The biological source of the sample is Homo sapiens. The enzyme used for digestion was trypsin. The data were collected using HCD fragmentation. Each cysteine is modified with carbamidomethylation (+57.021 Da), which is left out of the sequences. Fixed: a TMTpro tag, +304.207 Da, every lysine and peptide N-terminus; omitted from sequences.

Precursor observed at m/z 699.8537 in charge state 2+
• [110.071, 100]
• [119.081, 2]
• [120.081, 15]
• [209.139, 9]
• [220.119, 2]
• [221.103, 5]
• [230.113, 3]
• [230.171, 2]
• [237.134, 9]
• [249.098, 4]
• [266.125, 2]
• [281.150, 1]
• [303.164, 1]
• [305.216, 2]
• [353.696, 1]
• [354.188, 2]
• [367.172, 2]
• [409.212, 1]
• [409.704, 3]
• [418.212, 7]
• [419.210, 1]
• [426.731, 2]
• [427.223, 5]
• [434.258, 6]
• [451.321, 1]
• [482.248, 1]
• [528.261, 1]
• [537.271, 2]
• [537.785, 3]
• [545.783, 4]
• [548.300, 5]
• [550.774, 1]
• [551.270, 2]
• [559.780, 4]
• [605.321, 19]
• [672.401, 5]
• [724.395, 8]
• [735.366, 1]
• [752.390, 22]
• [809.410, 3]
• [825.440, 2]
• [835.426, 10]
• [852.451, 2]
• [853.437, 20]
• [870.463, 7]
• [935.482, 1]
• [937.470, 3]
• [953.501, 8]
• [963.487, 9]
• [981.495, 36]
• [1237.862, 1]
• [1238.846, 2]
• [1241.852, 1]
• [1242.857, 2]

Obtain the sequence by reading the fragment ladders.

Neutral mass 1397.693 Da (precursor m/z 699.8537, 2+).

b ions read from the N-terminal end; the starting point is a proton (1.007):
b1 434.258: +433.251 = E with the terminal +304.21
b2 548.300: +114.042 = N
b3 605.321: +57.021 = G
b4 752.390: +147.069 = F
b5 853.437: +101.047 = T
b6 981.495: +128.058 = Q
Subtracting water and the last b ion from MH+: 399.19 = a gap (residues unknown)

Partial sequence: ENGFTQ[399.19].

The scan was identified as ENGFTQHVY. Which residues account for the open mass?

Gap 399.19 -> HVY (399.191)
The whole peptide comes to 1397.690 Da, against 1397.693 measured.

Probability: 0.99
Peak assignments:
  110.071 imm(H)
  120.081 imm(F)
  209.139 internal-HV-CO
  230.113 internal-TQ
  237.134 internal-HV
  266.125 internal-QH
  281.150 y2
  305.216 cleaved tag
  367.172 internal-TQH
  418.212 y3
  434.258 b1
  548.300 b2
  550.774 b7-H2O++
  551.270 b7-NH3++
  559.780 b7++
  605.321 b3
  724.395 a4
  735.366 b4-NH3
  752.390 b4
  825.440 a5
  835.426 b5-H2O
  853.437 b5
  953.501 a6
  963.487 b6-H2O
  981.495 b6